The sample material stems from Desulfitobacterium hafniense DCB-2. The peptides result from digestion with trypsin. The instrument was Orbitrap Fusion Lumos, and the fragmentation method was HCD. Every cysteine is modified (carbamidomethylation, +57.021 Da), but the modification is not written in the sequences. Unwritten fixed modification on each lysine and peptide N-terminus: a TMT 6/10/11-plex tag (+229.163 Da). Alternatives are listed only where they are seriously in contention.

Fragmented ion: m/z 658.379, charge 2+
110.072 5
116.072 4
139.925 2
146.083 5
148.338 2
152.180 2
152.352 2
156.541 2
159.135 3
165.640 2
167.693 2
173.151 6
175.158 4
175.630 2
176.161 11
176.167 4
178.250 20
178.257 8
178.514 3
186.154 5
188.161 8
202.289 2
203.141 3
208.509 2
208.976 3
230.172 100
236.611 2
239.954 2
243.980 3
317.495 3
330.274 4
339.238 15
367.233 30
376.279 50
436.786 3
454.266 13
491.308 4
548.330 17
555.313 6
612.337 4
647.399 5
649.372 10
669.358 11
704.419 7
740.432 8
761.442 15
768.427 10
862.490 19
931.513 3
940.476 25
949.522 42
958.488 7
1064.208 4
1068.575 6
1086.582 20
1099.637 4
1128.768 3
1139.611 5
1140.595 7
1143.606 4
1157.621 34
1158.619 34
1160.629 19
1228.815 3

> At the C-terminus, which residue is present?
K = lysine.

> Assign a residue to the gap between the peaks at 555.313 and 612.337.
Taking the difference yields 57.024, in agreement with glycine (G), residue mass 57.021.

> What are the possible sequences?
HSTGGVGDK 99%

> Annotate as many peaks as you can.
110.072 immonium H, 230.172 whole tag, 339.238 a1, 367.233 b1, 376.279 y1, 454.266 b2, 491.308 y2, 548.330 y3, 555.313 b3, 612.337 b4, 647.399 y4, 649.372 precursor-H2O++, 669.358 b5, 704.419 y5, 740.432 a6, 761.442 y6, 768.427 b6, 862.490 y7, 931.513 y8-H2O, 940.476 b8, 949.522 y8

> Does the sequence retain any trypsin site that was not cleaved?
The peptide contains none.

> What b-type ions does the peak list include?
b1, b2, b3, b4, b5, b6 and b8.

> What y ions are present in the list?
y1, y2, y3, y4, y5, y6, y7 and y8.

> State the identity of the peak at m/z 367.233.
The signal at m/z 367.233 corresponds to b1, namely the first residue (H), charge 1+.